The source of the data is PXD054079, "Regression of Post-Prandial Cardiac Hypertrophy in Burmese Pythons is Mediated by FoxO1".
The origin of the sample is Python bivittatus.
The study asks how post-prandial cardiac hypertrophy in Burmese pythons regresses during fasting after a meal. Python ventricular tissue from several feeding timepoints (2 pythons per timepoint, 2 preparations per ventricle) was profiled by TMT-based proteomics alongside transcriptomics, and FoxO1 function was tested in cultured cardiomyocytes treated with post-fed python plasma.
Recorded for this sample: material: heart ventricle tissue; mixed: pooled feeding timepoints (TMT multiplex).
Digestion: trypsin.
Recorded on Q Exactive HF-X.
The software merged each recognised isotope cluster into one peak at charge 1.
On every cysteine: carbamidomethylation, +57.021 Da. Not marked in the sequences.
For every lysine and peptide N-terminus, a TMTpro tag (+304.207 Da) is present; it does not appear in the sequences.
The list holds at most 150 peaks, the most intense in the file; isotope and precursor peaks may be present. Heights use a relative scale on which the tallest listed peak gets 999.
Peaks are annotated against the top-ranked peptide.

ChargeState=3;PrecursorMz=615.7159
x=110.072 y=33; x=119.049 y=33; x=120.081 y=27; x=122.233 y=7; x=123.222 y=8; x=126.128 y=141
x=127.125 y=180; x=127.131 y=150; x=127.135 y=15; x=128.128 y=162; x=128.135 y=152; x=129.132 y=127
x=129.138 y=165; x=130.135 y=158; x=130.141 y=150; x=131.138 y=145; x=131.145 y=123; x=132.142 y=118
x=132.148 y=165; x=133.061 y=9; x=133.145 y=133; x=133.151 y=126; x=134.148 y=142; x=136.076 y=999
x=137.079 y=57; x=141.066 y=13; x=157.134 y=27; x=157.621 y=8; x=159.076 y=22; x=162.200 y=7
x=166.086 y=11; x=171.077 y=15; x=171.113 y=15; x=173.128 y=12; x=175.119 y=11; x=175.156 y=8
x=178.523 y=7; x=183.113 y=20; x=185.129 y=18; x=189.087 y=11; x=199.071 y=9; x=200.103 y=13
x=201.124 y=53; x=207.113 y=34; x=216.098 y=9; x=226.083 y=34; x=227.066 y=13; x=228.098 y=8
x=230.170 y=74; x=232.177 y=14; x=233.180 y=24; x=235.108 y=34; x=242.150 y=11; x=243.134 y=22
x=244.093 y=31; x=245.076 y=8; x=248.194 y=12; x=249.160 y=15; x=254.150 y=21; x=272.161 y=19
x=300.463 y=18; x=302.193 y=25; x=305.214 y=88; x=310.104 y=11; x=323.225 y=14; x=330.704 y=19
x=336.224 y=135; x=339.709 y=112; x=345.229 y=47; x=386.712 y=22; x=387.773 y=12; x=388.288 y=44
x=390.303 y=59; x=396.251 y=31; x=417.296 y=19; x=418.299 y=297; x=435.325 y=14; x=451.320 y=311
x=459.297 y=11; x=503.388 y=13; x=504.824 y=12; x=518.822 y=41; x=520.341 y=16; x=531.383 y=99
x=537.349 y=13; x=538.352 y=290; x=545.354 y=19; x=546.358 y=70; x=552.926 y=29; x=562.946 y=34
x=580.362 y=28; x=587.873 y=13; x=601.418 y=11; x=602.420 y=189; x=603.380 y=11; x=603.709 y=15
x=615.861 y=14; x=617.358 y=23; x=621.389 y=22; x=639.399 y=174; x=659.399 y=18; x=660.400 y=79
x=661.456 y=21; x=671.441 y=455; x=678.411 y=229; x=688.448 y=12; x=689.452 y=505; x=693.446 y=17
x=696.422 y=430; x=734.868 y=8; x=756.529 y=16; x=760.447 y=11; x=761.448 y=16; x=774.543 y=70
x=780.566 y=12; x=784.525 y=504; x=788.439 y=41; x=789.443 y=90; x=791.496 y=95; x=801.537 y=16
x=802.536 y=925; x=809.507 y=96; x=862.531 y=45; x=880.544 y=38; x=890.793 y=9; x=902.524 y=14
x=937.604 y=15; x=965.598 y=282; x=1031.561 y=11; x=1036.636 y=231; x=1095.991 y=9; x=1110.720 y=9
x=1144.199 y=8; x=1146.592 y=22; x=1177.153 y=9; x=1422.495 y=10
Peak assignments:
126.128,tag reporter
127.125,tag reporter
127.131,tag reporter
127.135,tag reporter
128.128,tag reporter
128.135,tag reporter
129.132,tag reporter
129.138,tag reporter
130.135,tag reporter
130.141,tag reporter
131.138,tag reporter
131.145,tag reporter
132.142,tag reporter
132.148,tag reporter
133.145,tag reporter
133.151,tag reporter
134.148,tag reporter
136.076,Y immonium
137.079,Y immonium 13C
141.066,AS-H2O internal
157.134,LA-CO internal
159.076,AS internal
171.077,TS-H2O internal
171.113,LG internal
173.128,SL-CO internal
183.113,SL-H2O internal
185.129,LA internal
189.087,TS internal
201.124,SL internal
207.113,YA-CO internal
235.108,YA internal
242.150,ALG internal
254.150,LAS-H2O internal
272.161,LAS internal
305.214,cleaved tag
339.709,y4-H2O++
390.303,a1
396.251,y5-H2O++
418.299,b1
451.320,y1
503.388,a2
520.341,y2-H2O
531.383,b2
538.352,y2
602.420,b3
621.389,y3-H2O
639.399,y3
661.456,a4
671.441,b4-H2O
678.411,y4-H2O
689.452,b4
696.422,y4
774.543,a5
784.525,b5-H2O
791.496,y5-H2O
802.536,b5
809.507,y5
862.531,y6-H2O
880.544,y6
937.604,a6
965.598,b6
1036.636,b7
Top candidate: ILASLYALGTSK, 99%
PTMs: only the fixed ones
Precursor error: -0.5 ppm
Neutral mass: 1844.126 Da
Residues the ladder does not order: none